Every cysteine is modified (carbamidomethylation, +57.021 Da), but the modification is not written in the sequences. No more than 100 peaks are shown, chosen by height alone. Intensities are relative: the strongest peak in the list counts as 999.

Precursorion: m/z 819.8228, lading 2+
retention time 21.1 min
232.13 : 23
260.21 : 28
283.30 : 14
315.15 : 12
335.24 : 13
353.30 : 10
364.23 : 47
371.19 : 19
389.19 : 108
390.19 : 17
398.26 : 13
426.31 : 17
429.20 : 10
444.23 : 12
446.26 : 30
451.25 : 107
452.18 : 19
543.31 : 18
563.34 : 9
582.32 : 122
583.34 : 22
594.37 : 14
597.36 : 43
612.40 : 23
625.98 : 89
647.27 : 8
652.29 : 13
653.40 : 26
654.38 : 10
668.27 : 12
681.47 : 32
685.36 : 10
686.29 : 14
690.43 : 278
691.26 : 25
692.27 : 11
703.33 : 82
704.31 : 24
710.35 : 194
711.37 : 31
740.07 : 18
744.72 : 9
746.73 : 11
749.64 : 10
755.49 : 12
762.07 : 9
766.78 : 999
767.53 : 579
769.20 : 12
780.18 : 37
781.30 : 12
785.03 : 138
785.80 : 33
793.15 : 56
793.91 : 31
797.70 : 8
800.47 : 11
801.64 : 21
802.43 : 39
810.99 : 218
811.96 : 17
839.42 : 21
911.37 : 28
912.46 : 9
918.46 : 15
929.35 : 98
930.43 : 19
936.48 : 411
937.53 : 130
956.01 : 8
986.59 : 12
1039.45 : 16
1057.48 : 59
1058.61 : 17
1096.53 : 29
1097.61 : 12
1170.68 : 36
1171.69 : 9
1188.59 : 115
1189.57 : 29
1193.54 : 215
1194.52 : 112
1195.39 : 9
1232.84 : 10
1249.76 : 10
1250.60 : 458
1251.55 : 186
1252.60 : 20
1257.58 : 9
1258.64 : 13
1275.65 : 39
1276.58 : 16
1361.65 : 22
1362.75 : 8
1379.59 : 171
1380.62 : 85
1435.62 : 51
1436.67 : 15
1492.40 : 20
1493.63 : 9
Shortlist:
1. CVEGPCPEGAMSCGK	high, 99%
Modified residues: only the fixed ones
Chemical formula: C63H103N19O24S4
Explained intensity: 61%
Bond coverage: 12 of 14
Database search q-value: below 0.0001
From protein: Flavin-dependent thymidylate synthase (thyX, A0ABT5UPC4)
Precursor neutral mass: 1637.631 Da
Assigned peaks: a2 (232.13) | b2 (260.21) | y3 (364.23) | b3 (389.19) | b3 isotope (390.19) | b4 (446.26) | y4 (451.25) | y4 isotope (452.18) | y5 (582.32) | y5 isotope (583.34) | y11 2+ (597.36) | y12 2+ (625.98) | y6 (653.40) | y6 isotope (654.38) | y13-H2O 2+ (681.47) | y13 2+ (690.43) | b6 (703.33) | b6 isotope (704.31) | y7 (710.35) | y7 isotope (711.37) | p-H2O 2+ (810.99) | y8 (839.42) | b8-H2O (911.37) | b8-H2O isotope (912.46) | b8 (929.35) | b8 isotope (930.43) | y9 (936.48) | y9 isotope (937.53) | b10 (1057.48) | b10 isotope (1058.61) | y10 (1096.53) | y10 isotope (1097.61) | b11 (1188.59) | b11 isotope (1189.57) | y11 (1193.54) | y11 isotope (1194.52) | y12 (1250.60) | y12 isotope (1251.55) | b12 (1275.65) | b12 isotope (1276.58) | y13-H2O (1361.65) | y13-H2O isotope (1362.75) | y13 (1379.59) | y13 isotope (1380.62) | b13 (1435.62) | b13 isotope (1436.67)

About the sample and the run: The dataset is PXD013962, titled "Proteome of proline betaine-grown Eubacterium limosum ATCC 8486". Sample from Eubacterium limosum. The study asks which enzymes let the human gut acetogen Eubacterium limosum demethylate proline betaine to N-methyl proline. Cells grown on defined medium with proline betaine were profiled by proteomics, and the proteomes were compared with lactate-grown cells to find the proline betaine:tetrahydrofolate methyltransferase system. The sample: strain: ATCC 8486; material: cells; medium: defined medium with 50 mM proline betaine; treatment: growth substrate proline betaine. The proteins had been digested by trypsin. Spectra from Orbitrap Fusion. Fragments were measured at unit resolution, so match them within 0.5 m/z.